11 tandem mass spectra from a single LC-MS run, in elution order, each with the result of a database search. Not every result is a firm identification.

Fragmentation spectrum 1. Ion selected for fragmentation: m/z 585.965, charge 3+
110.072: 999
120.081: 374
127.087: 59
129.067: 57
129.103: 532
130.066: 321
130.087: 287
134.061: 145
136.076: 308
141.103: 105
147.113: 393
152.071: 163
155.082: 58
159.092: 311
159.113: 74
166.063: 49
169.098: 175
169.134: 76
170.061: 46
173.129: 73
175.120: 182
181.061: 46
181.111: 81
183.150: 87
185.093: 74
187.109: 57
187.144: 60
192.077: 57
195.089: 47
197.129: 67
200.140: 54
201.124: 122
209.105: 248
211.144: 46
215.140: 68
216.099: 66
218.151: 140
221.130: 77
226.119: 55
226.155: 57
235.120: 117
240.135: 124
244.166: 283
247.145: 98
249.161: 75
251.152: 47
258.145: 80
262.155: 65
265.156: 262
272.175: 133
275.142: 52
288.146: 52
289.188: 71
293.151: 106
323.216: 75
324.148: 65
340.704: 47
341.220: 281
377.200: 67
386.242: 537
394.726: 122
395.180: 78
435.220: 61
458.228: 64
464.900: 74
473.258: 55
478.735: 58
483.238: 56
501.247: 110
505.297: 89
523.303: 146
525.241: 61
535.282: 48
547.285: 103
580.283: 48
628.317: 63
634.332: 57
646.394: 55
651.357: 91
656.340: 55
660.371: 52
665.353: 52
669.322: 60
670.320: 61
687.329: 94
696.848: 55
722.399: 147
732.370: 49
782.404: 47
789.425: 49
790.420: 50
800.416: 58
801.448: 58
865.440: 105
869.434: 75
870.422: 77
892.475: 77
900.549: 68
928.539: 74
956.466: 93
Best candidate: none found

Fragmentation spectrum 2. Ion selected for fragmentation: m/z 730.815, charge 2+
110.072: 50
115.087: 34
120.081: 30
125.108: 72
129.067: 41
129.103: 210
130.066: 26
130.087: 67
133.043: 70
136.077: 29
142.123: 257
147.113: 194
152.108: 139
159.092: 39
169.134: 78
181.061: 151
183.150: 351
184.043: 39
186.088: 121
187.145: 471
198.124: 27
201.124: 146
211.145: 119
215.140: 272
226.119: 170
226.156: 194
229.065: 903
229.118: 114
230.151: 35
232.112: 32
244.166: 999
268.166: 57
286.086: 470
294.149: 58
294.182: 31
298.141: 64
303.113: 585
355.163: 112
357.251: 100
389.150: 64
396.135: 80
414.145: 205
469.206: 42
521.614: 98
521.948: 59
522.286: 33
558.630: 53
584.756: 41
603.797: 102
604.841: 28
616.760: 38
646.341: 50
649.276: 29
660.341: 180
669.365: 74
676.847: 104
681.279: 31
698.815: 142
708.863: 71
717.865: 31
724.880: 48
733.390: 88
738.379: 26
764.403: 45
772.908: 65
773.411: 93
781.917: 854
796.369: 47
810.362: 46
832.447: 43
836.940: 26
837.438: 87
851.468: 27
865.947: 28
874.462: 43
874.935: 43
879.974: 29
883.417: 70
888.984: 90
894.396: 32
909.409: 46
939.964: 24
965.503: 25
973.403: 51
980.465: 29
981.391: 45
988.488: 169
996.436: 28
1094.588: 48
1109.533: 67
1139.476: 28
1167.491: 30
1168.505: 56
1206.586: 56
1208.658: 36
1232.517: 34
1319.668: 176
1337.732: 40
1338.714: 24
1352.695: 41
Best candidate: VEC(+57.02)VGDDIAWM(+15.99)K, carrying a sodium ion in place of a proton (+21.982 Da) at an undetermined site
ID confidence: about even
Other possibilities: none
Identified fragments:
129.103  y1-H2O
130.087  y1-NH3
133.043  imm(C(cam))
147.113  y1
159.092  imm(W)
201.124  a2
229.118  b2
230.151  y2-CH4SO
294.149  y2
389.150  b3
584.756  y10-CH4SO++
616.760  y10++
649.276  y11-CH4SO++
681.279  y11++
698.815  parent-CH4SO++
909.409  y8-CH4SO
973.403  y8
981.391  b9
1139.476  a10
1167.491  b10
1168.505  y10-CH4SO
1232.517  y10

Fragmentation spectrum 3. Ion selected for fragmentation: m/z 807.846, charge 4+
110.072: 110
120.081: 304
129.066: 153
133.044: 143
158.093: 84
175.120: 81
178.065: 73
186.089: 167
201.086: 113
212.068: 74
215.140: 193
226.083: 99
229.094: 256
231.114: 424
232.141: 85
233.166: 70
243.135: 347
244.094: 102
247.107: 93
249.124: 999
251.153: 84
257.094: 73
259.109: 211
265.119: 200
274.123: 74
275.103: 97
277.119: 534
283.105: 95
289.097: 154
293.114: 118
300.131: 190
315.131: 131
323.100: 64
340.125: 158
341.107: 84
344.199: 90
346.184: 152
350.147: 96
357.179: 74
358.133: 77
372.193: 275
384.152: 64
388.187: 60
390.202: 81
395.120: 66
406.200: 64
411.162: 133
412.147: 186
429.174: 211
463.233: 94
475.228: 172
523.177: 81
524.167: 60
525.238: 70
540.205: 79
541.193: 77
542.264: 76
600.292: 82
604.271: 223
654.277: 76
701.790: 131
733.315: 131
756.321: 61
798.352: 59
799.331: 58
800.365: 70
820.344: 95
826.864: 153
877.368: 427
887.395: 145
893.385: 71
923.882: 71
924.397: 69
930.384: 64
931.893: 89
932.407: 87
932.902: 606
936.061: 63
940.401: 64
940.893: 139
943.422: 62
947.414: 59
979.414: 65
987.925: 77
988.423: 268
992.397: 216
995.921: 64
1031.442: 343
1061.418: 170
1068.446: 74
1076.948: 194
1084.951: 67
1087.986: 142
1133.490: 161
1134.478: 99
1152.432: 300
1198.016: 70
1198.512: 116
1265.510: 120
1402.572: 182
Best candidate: unassigned

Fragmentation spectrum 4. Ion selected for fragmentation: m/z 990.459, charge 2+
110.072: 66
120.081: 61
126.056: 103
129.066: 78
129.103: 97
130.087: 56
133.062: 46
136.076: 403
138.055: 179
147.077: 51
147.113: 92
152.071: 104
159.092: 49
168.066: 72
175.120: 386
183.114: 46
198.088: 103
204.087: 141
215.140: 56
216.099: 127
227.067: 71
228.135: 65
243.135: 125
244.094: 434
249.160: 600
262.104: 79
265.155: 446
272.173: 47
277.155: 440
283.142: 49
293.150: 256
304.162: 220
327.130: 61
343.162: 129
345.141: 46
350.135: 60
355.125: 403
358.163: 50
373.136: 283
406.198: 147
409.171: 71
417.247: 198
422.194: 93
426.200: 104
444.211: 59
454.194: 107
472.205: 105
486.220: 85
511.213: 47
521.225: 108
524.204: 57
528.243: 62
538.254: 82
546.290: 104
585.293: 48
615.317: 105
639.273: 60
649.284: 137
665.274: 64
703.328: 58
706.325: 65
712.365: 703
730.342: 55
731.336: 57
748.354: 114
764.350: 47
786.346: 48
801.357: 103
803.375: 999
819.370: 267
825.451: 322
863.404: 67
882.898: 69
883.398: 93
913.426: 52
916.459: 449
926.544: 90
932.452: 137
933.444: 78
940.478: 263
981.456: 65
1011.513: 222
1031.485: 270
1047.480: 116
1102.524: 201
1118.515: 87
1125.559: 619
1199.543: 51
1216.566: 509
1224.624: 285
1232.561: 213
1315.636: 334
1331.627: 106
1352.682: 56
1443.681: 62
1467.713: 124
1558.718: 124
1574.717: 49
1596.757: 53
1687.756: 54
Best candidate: no confident match

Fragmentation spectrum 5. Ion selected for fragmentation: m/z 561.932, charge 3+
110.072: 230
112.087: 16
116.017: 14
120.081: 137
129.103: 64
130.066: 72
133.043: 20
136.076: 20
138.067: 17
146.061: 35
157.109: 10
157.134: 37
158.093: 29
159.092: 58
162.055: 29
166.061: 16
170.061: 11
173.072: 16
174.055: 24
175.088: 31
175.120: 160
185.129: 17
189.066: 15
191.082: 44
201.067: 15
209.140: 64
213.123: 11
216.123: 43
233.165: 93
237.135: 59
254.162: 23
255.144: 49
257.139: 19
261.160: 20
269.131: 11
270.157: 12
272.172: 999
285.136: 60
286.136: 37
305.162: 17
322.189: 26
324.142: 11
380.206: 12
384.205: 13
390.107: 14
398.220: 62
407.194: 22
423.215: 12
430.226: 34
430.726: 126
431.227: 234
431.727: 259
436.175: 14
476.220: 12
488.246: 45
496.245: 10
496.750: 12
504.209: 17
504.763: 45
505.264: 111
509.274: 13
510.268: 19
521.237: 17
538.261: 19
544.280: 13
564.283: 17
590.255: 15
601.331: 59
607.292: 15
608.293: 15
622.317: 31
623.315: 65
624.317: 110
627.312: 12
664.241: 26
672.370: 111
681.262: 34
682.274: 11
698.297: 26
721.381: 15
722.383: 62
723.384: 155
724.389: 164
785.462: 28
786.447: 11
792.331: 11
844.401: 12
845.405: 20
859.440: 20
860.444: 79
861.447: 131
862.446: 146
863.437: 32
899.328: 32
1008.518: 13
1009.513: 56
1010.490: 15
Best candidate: KYDNC(+57.02)W(+31.99)LALTDPR
ID confidence: highly likely
Other possibilities: none
PTMs: carbamidomethylation on C5 and dioxidation on W6 | Backbone bonds with an ion: 8 of 12 | Taxon: Homo sapiens
Identified fragments:
112.087  imm(R-NH3)
133.043  imm(C(cam))
136.076  imm(Y)
157.109  y1-H2O
158.093  y1-NH3
159.092  imm(W)
175.120  y1
254.162  y2-H2O
255.144  y2-NH3
272.172  y2
390.107  int(DNC(+57.02))
407.194  b3
488.246  y4
504.209  b4-NH3
521.237  b4
601.331  y5
664.241  b5-NH3
672.370  y6
681.262  b5
698.297  b11-NH3++

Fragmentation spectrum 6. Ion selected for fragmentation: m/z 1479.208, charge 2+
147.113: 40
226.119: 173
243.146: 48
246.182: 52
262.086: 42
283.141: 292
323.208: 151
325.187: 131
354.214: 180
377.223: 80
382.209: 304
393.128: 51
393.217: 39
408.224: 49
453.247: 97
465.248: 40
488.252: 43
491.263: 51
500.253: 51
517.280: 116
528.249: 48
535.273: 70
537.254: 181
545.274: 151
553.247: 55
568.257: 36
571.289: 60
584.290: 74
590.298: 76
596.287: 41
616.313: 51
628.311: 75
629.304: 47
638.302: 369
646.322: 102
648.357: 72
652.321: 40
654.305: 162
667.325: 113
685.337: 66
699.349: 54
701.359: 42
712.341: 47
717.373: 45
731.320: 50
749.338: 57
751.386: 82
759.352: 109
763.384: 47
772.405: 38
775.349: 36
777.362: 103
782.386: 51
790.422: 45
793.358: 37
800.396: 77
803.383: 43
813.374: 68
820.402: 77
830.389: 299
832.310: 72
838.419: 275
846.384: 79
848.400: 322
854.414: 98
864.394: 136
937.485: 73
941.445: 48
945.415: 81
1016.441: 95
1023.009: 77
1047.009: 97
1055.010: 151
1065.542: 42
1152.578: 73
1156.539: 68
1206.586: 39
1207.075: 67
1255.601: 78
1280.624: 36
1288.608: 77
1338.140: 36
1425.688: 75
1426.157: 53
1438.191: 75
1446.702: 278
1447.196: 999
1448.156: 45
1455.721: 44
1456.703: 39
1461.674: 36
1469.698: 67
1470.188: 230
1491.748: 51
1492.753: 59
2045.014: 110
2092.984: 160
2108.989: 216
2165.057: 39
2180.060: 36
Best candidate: GPQVYTMAPPKEEM(+15.99)TQSQVSITC(+57.02)MVK at M+1
ID confidence: highly likely
Other possibilities: none
PTMs: oxidation on M14 and carbamidomethylation on C23 | Backbone bonds with an ion: 16 of 25
Identified fragments:
147.113  y1
246.182  y2
283.141  b3
323.208  int(PPK)
325.187  int(PQV)
354.214  a4
377.223  y3
382.209  b4
393.128  int(TC(+57.02)M)
488.252  int(PQVY)
517.280  a5
528.249  b5-NH3
537.254  y4
545.274  b5
628.311  b6-H2O
638.302  y5
646.322  b6
751.386  y6
759.352  b7-H2O
777.362  b7
820.402  y7-H2O
830.389  b8-H2O
838.419  y7
848.400  b8
937.485  y8
1023.009  y18-CH4SO++
1055.010  y18++
1065.542  y9
1152.578  y10
1446.702  parent-CH4SO++
1447.196  parent-CH4SO++ M+1
1469.698  parent-H2O++
1470.188  parent-NH3++
2045.014  y18-CH4SO
2180.060  y19

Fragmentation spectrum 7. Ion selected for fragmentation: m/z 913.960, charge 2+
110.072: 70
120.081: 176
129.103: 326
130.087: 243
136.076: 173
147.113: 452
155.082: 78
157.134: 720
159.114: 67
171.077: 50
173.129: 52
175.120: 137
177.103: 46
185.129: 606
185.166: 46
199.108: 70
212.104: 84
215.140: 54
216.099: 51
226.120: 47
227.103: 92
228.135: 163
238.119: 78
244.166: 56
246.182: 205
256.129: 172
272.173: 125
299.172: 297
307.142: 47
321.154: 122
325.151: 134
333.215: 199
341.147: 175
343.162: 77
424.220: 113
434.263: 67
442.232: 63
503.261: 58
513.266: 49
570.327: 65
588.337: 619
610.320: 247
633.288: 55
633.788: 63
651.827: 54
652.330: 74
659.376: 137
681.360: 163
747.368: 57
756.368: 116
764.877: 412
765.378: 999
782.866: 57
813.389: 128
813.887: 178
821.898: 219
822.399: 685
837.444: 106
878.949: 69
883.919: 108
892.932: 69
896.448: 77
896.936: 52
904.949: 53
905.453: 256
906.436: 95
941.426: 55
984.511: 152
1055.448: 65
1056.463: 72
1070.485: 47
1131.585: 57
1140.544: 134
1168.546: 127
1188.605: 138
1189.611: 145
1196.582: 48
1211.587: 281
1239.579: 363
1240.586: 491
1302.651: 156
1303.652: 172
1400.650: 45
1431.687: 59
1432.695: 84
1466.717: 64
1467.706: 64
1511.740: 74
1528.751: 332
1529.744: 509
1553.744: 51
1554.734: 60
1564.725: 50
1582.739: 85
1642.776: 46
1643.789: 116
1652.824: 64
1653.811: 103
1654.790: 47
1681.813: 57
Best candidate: no confident match

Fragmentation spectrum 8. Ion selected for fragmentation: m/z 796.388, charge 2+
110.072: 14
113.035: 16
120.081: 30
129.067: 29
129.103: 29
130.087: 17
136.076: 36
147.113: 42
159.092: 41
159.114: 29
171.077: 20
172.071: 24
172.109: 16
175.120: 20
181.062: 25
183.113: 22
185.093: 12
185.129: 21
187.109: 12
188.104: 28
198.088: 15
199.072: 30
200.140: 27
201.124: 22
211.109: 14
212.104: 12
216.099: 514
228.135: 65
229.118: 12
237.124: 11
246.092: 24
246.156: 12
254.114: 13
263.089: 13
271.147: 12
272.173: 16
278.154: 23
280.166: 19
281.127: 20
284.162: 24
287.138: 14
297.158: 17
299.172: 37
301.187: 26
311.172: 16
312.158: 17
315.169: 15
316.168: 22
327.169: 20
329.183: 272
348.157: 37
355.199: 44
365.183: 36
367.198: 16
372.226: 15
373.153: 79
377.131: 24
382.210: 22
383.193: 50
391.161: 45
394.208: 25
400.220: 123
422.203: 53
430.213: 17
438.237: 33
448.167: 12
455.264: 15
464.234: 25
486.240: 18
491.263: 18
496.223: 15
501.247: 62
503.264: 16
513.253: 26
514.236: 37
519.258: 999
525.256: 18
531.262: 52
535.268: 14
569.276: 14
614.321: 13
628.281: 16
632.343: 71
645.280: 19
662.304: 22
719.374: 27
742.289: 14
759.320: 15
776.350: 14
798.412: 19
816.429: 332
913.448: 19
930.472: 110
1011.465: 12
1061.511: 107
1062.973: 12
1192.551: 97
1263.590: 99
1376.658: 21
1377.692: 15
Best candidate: TNLAMMNPSLPGW(+31.99)K
ID confidence: highly likely
Other possibilities: none
PTMs: dioxidation on W13 | Backbone bonds with an ion: 12 of 13 | Taxon: Homo sapiens
Identified fragments:
129.103  y1-H2O
130.087  y1-NH3
147.113  y1
159.092  imm(W)
183.113  int(SL-H2O)
185.093  int(PS)
185.129  int(LA)
188.104  a2
198.088  b2-H2O
199.072  b2-NH3
200.140  int(NL-CO)
201.124  int(SL)
212.104  int(NP)
216.099  b2
228.135  int(NL)
246.092  int(MN)
263.089  int(MM)
299.172  int(NLA)
301.187  a3
311.172  b3-H2O
312.158  b3-NH3
316.168  int(LAM)
329.183  b3
348.157  y2-NH3
355.199  int(SLPG)
365.183  y2
372.226  a4
373.153  int(PGW(+31.99))
377.131  int(MMN)
382.210  b4-H2O
383.193  b4-NH3
400.220  b4
422.203  y3
430.213  int(NLAM)
448.167  int(AMMN)
486.240  int(LPGW(+31.99))
501.247  y4-H2O
503.264  a5
513.253  b5-H2O
514.236  b5-NH3
519.258  y4
531.262  b5
632.343  y5
645.280  b6-NH3
662.304  b6
719.374  y6
759.320  b7-NH3
776.350  b7
798.412  y7-H2O
816.429  y7
913.448  y8-NH3
930.472  y8
1061.511  y9
1192.551  y10
1263.590  y11

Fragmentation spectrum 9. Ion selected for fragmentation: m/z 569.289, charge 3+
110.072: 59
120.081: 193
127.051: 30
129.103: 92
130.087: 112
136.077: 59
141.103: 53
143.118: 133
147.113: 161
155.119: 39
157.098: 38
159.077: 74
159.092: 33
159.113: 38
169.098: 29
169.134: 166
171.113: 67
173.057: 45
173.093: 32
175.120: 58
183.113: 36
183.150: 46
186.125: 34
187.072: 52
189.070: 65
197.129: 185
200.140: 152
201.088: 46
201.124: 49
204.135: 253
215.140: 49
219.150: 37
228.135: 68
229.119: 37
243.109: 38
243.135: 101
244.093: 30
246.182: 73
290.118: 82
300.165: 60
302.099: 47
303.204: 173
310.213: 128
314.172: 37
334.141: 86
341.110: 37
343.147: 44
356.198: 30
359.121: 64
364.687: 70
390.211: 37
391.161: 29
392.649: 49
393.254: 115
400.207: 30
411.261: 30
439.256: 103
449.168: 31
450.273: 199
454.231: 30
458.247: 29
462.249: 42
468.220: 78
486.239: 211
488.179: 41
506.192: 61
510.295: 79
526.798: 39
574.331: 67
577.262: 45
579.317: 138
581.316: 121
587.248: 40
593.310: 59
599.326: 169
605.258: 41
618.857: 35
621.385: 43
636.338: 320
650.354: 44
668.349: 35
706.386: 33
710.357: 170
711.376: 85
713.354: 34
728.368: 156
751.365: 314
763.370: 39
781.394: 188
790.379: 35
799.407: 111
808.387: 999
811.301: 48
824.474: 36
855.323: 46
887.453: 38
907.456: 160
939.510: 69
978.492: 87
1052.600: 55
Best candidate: MGTPVLEAVGDGE(+57.02)FVK
ID confidence: about even
Other possibilities: MGTPVLEAVGD(+57.02)GEFVK (less likely)
These differ only in where the modification sits.
Identified fragments, taking the likeliest candidate:
120.081  imm(F)
129.103  y1-H2O
130.087  y1-NH3
143.118  int(AV-CO)
147.113  y1
157.098  int(VG)
159.077  int(GT)
171.113  int(AV)
173.057  int(GD)
173.093  int(EA-CO)
189.070  b2
197.129  y3++
201.088  int(EA)
215.140  int(LE-CO)
228.135  int(AVG)
243.135  int(LE)
244.093  int(GE(+57.02))
246.182  y2
290.118  b3
310.213  int(PVL)
314.172  int(LEA)
334.141  int(E(+57.02)F)
341.110  int(DGE(+57.02)-H2O)
359.121  int(DGE(+57.02))
391.161  int(GE(+57.02)F)
393.254  y3
411.261  int(TPVL)
439.256  int(PVLE)
454.231  y8++
458.247  a5
486.239  b5
506.192  int(DGE(+57.02)F)
510.295  int(PVLEA)
579.317  y4
581.316  b6-H2O
599.326  b6
636.338  y5
710.357  b7-H2O
728.368  b7
751.365  y6
781.394  b8-H2O
790.379  y7-H2O
799.407  b8
808.387  y7
907.456  y8
978.492  y9

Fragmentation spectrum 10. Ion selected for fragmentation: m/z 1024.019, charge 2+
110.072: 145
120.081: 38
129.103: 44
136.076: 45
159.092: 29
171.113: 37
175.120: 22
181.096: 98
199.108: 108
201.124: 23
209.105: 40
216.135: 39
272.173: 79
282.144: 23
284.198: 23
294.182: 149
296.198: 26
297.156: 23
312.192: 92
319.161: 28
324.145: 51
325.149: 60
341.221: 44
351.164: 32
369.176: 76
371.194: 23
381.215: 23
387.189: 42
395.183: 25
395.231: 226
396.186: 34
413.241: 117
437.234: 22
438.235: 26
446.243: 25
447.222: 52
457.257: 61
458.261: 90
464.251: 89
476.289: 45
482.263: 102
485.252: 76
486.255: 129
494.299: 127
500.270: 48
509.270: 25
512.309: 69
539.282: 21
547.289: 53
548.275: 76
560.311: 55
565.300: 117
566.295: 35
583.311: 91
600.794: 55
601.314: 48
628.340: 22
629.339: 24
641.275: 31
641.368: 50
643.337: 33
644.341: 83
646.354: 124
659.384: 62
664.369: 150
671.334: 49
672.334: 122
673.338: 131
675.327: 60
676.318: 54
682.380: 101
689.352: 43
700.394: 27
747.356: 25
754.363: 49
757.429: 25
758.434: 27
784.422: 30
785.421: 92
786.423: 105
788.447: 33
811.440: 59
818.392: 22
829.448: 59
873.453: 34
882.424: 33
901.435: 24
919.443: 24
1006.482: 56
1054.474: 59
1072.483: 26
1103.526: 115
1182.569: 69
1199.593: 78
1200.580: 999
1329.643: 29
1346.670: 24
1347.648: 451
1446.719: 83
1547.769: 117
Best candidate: STPTLTVFPPSTEELQGN(+0.98)K
ID confidence: highly likely
Other possibilities: none
PTMs: deamidation on N18 | Backbone bonds with an ion: 13 of 18
Identified fragments:
120.081  imm(F)
129.103  y1-H2O
282.144  int(PPS)
294.182  int(PTL-H2O)
312.192  int(PTL)
319.161  y3
369.176  b4-H2O
371.194  int(ELQ)
387.189  b4
413.241  int(TPTL)
447.222  y4
482.263  b5-H2O
500.270  b5
512.309  int(PTLTV)
560.311  y5
583.311  b6-H2O
600.794  y11++
659.384  int(PTLTVF)
671.334  y6-H2O
682.380  b7-H2O
689.352  y6
700.394  b7
818.392  y7
829.448  b8-H2O
901.435  y8-H2O
919.443  y8
1006.482  y9
1103.526  y10
1182.569  y11-H2O
1200.580  y11
1329.643  y12-H2O
1347.648  y12
1446.719  y13
1547.769  y14

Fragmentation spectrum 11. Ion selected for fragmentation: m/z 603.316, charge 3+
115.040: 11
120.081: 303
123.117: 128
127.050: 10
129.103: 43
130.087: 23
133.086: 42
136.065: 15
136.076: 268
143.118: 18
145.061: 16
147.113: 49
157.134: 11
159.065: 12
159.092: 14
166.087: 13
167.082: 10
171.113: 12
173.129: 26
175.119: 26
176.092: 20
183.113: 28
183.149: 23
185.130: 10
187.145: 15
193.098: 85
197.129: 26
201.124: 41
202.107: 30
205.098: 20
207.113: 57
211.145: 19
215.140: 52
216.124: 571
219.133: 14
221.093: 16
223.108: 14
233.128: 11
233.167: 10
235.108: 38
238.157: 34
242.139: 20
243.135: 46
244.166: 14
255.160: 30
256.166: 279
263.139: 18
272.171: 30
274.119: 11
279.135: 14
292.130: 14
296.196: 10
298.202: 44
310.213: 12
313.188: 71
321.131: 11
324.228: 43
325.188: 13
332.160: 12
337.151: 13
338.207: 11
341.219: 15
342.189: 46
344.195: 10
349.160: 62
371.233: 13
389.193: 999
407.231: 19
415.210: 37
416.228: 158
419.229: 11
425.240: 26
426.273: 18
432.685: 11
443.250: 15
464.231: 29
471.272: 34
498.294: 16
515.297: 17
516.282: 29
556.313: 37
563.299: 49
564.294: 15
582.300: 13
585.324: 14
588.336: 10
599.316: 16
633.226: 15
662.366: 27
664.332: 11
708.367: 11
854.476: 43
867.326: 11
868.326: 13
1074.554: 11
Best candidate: (+57.02)-IGIELTDSPYVVASMR
ID confidence: less likely
Other possibilities: none
Identified fragments:
136.076  imm(Y)
143.118  a1
171.113  b1
175.119  y1
341.219  b3
464.231  y4
563.299  y5
662.366  y6

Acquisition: The sample was prepared from Homo sapiens. Protease for the digest: trypsin. Instrument: Q Exactive, HCD.